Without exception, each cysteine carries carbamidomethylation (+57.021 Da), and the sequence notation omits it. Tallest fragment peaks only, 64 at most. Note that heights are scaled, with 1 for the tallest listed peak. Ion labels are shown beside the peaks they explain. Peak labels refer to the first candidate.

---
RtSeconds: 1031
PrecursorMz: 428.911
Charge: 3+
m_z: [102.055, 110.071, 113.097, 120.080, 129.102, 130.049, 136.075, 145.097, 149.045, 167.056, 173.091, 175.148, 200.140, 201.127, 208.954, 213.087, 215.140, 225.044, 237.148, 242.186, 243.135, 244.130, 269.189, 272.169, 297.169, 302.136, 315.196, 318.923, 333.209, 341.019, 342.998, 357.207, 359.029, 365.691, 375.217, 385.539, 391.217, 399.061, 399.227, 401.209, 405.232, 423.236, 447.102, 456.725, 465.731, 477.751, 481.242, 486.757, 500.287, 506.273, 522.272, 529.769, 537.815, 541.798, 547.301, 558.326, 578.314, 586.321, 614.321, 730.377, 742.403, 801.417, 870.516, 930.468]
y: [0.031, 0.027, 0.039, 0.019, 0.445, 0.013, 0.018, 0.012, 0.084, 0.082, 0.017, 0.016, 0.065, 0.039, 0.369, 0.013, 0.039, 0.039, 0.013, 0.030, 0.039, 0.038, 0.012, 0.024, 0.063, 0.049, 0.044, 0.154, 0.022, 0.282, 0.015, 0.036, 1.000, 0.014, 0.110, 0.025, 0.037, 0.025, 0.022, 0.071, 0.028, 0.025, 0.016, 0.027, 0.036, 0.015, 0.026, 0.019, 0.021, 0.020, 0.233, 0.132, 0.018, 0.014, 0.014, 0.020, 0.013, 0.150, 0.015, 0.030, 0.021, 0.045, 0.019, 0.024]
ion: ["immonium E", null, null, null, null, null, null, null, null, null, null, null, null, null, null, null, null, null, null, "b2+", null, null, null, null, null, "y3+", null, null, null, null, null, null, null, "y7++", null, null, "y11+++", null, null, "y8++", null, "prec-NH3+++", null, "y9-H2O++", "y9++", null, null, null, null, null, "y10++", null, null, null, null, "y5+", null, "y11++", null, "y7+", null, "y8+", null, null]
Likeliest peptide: LKLEAGDKKPDA (confidence 99%)
Calculated mass: 1283.7085 Da; Intensity explained: 18%; From protein: NADH dehydrogenase [ubiquinone] iron-sulfur protein 3, mitochondrial (NDUFS3, O75489); Species: Homo sapiens; Precursor neutral mass: 1283.711 Da; Residues the ladder does not order: G6-D7, P10-A12

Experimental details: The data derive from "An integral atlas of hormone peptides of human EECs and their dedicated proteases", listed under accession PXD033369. Sample organism: Homo sapiens. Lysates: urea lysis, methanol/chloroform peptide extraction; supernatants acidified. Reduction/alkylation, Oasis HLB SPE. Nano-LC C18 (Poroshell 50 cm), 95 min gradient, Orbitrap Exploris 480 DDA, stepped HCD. The sample: genotype: wild type. Protease treatment was omitted before the peptides were measured. MS instrument: Orbitrap Exploris 480.